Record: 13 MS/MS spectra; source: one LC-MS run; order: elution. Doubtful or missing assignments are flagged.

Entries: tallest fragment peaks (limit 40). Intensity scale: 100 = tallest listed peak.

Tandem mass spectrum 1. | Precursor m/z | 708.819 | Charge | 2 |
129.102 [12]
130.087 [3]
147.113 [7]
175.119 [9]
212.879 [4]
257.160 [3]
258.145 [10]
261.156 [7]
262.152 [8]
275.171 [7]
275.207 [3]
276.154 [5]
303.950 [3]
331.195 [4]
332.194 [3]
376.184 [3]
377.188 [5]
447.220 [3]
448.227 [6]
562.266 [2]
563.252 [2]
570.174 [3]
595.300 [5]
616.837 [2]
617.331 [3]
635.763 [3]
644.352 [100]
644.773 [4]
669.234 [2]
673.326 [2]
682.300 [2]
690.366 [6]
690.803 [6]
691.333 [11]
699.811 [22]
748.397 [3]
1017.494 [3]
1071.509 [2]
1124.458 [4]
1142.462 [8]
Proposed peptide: ESESVDKVMDQK with a sodium ion in place of a proton (+21.982 Da); the site is not settled [40%] or something unlisted [60%]
Ions assigned: 129.102 = y1-H2O | 130.087 = y1-NH3 | 147.113 = y1 | 257.160 = y2-H2O | 258.145 = y2-NH3 | 275.171 = y2 | 635.763 = b11^2 | 669.234 = b6 | 699.811 = parent-H2O^2 | 748.397 = y6 | 1071.509 = y9 | 1124.458 = b10-H2O | 1142.462 = b10

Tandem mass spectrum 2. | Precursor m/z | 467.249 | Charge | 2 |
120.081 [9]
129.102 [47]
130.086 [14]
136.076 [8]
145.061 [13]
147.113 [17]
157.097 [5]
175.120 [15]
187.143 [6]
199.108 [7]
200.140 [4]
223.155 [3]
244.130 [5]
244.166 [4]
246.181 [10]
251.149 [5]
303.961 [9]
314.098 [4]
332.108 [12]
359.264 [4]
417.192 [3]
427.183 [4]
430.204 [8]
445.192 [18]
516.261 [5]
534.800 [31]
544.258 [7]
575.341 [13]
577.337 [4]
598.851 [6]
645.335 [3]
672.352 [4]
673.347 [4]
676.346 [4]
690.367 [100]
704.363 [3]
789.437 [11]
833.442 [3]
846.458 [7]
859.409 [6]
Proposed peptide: SGVN(deam)SELVK [99%]
Mods: deamidation on N4 | Protein: Protein DEK (DEK, P35659)
Ions assigned: 129.102 = y1-H2O | 130.086 = y1-NH3 | 145.061 = b2 | 147.113 = y1 | 157.097 = internal GV | 244.130 = b3 | 246.181 = y2 | 314.098 = internal N(deam)SE-H2O | 332.108 = internal N(deam)SE | 359.264 = y3 | 445.192 = internal N(deam)SEL | 575.341 = y5 | 672.352 = y6-H2O | 673.347 = y6-NH3 | 690.367 = y6 | 789.437 = y7 | 846.458 = y8

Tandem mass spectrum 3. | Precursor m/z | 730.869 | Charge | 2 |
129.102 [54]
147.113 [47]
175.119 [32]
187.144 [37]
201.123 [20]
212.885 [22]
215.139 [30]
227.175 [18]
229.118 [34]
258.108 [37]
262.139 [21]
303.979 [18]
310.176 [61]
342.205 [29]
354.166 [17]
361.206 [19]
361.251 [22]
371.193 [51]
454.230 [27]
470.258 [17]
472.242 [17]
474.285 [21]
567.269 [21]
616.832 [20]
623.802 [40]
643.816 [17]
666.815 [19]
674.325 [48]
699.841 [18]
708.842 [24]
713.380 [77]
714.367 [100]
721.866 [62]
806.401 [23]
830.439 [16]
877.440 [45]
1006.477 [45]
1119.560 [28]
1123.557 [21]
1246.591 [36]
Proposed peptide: LTSDDVKEQIYK with a sodium ion in place of a proton (+21.982 Da); the site is not settled [40%] or something unlisted [60%]
Ions assigned: 129.102 = y1-H2O | 147.113 = y1 | 187.144 = a2 | 215.139 = b2 | 310.176 = y2 | 371.193 = b7-H2O^2 | 623.802 = y10^2 | 674.325 = y11^2 | 721.866 = parent-H2O^2 | 830.439 = y6 | 1246.591 = y10

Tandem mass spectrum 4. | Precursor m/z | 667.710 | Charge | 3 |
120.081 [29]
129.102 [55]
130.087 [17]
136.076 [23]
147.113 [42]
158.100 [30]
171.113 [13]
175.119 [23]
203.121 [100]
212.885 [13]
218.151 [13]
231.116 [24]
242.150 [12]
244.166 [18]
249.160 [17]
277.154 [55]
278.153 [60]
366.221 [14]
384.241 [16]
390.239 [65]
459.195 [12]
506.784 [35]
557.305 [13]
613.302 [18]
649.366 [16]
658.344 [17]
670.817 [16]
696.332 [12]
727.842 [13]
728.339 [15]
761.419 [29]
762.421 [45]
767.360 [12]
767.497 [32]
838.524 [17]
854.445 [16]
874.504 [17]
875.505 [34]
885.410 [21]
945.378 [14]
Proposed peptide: QGQETAVAPS(-h2o)LVAPALNKPK [20%] or QGQET(-h2o)AVAPSLVAPALNKPK [10%] or QGQE(-h2o)TAVAPSLVAPALNKPK [5%] or something unlisted [65%]
The doubt is over which residue is modified.
Ions assigned (top candidate): 129.102 = y1-H2O | 130.087 = y1-NH3 | 147.113 = y1 | 244.166 = y2 | 384.241 = y7^2 | 696.332 = b7-H2O | 767.360 = b8-H2O | 838.524 = y8

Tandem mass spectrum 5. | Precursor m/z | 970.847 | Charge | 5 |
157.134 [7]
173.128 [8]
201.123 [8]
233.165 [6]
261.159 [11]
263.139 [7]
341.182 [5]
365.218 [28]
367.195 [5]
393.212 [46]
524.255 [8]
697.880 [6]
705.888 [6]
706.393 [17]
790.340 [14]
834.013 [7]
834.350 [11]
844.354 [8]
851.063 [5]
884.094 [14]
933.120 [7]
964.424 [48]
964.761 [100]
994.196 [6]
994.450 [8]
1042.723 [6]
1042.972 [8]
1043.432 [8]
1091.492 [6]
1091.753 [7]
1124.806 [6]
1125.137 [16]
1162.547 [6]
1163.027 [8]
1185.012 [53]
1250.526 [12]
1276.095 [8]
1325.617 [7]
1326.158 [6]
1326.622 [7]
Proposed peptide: no reliable match

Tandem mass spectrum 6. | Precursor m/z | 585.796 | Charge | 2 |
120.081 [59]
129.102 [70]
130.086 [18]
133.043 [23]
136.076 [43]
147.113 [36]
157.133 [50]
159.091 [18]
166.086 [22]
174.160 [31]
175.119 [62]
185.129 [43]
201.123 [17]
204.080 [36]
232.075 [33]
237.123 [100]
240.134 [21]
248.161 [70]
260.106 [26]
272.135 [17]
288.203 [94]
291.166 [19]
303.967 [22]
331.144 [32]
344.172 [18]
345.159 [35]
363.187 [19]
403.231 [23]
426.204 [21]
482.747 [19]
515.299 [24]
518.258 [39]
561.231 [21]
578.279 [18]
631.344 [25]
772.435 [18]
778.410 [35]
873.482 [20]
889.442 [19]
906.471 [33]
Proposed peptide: TYQFLN(deam)DIR [99%]
Mods: deamidation on N6 | Protein: Ribosomal RNA processing protein 36 homolog (RRP36, Q96EU6)
Ions assigned: 120.081 = immonium F | 136.076 = immonium Y | 175.119 = y1 | 237.123 = a2 | 288.203 = y2 | 403.231 = y3 | 518.258 = y4 | 631.344 = y5 | 778.410 = y6 | 889.442 = y7-NH3 | 906.471 = y7

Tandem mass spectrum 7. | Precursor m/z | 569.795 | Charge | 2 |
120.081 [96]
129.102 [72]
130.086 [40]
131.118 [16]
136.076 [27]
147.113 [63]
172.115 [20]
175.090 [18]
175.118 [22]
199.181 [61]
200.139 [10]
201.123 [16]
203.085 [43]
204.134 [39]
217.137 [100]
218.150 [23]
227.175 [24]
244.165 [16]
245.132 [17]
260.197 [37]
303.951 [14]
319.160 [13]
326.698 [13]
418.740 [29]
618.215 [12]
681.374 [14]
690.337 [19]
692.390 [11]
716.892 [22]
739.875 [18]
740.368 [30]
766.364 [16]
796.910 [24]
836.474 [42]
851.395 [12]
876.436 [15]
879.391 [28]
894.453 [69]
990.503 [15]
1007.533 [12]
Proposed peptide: MISDAIPELK, carrying a sodium ion in place of a proton (+21.982 Da) at an undetermined site [90%]
Protein: Malate dehydrogenase, mitochondrial (MDH2, P40926)
Ions assigned: 129.102 = y1-H2O | 130.086 = y1-NH3 | 147.113 = y1 | 217.137 = a2 | 245.132 = b2 | 260.197 = y2 | 692.390 = y6 | 851.395 = a8 | 876.436 = y8-H2O | 879.391 = b8 | 894.453 = y8 | 990.503 = y9-NH3 | 1007.533 = y9

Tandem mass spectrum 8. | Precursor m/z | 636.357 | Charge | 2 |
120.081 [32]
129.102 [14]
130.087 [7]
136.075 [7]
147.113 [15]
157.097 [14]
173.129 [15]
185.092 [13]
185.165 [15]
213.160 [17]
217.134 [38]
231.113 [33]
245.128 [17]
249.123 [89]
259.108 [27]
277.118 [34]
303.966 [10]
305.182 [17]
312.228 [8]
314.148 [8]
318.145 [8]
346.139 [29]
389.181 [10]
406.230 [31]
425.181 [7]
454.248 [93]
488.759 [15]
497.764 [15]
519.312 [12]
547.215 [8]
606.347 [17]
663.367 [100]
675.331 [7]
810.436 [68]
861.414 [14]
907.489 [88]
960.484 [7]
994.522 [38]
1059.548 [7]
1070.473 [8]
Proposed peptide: VIVVWN(deam)NIGEK [45%] or VIVVWNN(deam)IGEK [40%] or something unlisted [15%]
The doubt is over which residue is modified.
Protein: Exostosin-like 2 (EXTL2, Q9UBQ6)
Ions assigned (top candidate): 129.102 = y1-H2O | 130.087 = y1-NH3 | 147.113 = y1 | 185.165 = a2 | 213.160 = b2 | 312.228 = b3 | 675.331 = y6 | 861.414 = y7 | 960.484 = y8 | 1059.548 = y9

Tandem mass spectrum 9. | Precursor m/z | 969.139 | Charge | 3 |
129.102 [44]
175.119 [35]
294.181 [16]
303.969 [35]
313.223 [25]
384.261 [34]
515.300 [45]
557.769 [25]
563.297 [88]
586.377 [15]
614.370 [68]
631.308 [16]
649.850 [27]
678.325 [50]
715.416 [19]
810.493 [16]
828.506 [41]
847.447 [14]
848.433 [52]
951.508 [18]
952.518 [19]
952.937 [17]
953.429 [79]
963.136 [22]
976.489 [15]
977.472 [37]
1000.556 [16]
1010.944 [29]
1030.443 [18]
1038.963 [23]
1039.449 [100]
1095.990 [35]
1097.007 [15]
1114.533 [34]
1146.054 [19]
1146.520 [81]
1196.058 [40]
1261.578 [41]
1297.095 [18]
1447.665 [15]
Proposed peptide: PPYPTGPGANVASPLEDTEEPRDSRPR [20%] or KAGGTDAPSAN(-nh3)GEAGGESTKGYTAEQVAAVK [15%] or something unlisted [65%]
More than one peptide fits the precursor and some of the fragments.
Ions assigned (top candidate): 175.119 = y1 | 515.300 = y4 | 963.136 = parent-H2O^3 | 977.472 = y17^2 | 1196.058 = b23^2

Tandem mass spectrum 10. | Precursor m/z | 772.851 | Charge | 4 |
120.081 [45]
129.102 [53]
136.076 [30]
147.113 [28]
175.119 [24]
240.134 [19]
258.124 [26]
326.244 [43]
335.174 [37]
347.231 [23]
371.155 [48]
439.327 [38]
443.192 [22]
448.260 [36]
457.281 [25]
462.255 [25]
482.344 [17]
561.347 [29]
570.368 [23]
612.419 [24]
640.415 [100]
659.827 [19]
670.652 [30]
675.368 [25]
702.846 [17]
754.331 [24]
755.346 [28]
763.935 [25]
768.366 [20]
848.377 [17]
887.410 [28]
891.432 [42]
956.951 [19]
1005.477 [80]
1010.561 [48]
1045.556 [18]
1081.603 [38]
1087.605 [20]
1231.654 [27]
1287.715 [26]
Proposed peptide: AWEELDGGLGSC(cam)QALEDHSALAETQEDR as its M+1 isotope [25%] or something unlisted [75%]
Ions assigned: 175.119 = y1 | 258.124 = b2 | 848.377 = y7

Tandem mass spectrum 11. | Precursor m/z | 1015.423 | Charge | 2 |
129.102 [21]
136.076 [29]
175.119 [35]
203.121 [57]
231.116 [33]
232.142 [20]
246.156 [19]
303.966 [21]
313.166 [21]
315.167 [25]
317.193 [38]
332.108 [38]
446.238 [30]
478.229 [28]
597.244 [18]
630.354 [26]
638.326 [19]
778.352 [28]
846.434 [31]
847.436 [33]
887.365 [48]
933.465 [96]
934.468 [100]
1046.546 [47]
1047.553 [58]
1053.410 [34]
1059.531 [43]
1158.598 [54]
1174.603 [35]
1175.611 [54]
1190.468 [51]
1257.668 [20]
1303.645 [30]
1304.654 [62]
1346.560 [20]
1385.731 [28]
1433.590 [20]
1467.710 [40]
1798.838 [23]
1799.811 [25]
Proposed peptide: C(pyrocam)LPGWSGVHC(cam)DSVC(cam)AEGR [40%] or something unlisted [60%]
Ions assigned: 175.119 = y1 | 232.142 = y2 | 597.244 = b5 | 778.352 = y7 | 1053.410 = y9 | 1190.468 = y10 | 1346.560 = y12 | 1433.590 = y13

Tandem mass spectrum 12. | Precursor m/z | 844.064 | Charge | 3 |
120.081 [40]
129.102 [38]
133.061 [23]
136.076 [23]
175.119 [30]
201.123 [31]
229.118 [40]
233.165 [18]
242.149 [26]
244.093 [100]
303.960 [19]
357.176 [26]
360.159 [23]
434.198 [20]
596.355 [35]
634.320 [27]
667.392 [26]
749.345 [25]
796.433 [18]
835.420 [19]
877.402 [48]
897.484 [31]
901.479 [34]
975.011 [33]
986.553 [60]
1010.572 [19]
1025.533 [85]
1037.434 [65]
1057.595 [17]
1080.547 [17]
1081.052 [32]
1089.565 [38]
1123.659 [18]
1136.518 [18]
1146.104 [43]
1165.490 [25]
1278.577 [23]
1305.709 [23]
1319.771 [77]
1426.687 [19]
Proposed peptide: VMEM(ox)YQPSAVVLQC(cam)GADSLSGDR as its M+1 isotope [80%] or something unlisted [20%]
Ions assigned: 136.076 = immonium Y | 175.119 = y1 | 244.093 = internal GAD | 360.159 = b3 | 434.198 = y4 | 634.320 = y6 | 749.345 = y7 | 877.402 = y9 | 1037.434 = y10 | 1165.490 = y11 | 1278.577 = y12

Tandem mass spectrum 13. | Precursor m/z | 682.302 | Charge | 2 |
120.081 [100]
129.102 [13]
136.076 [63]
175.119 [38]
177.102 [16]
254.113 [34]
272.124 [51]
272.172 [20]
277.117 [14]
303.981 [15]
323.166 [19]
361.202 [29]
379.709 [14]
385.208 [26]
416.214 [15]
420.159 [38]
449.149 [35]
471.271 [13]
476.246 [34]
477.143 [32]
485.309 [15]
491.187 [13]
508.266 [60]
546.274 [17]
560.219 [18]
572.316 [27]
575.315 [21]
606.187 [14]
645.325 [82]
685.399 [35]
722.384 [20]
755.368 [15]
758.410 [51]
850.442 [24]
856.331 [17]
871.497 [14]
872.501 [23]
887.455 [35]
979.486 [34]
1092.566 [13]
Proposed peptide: C(pyrocam)EGFELHFWR [75%] or something unlisted [25%]
Ions assigned: 120.081 = immonium F | 175.119 = y1 | 277.117 = internal FE | 361.202 = y2 | 379.709 = y5^2 | 449.149 = a4 | 477.143 = b4 | 508.266 = y3 | 546.274 = y8^2 | 606.187 = b5 | 645.325 = y4 | 758.410 = y5 | 856.331 = b7 | 887.455 = y6

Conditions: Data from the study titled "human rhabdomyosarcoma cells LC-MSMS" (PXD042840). organism=Homo sapiens. Conditions of this sample: run type: blank. The protease used was trypsin. Run on Q Exactive HF, fragmented with HCD.